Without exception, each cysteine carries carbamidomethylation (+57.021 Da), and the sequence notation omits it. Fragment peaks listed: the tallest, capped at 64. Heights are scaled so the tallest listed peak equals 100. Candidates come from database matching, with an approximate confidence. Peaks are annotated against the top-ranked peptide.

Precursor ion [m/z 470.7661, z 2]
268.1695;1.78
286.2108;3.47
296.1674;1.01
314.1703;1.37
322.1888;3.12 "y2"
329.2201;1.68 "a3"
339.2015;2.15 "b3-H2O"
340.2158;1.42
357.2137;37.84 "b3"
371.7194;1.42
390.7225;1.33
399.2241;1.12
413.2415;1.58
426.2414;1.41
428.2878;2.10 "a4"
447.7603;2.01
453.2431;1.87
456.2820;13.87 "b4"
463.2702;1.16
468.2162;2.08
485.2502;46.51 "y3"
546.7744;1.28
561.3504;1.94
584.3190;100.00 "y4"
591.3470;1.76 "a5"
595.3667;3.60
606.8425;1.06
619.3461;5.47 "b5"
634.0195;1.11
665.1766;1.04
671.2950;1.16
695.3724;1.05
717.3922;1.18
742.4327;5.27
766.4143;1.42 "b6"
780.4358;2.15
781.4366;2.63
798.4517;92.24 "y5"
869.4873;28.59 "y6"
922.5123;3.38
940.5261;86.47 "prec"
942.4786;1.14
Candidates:
- AAK[hydroxyisobutyryl]VYFR: 90%
Elemental formula: C45H69N11O11; Explained intensity: 89%; From protein: Beta-mannosidase (Manba, Q8K2I4); Residues whose order the peaks leave open: none

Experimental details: The sample was prepared from Mus musculus. Enzyme: trypsin. Instrument for these spectra: timsTOF Pro. Note that fragments of known charge are reported as if singly charged.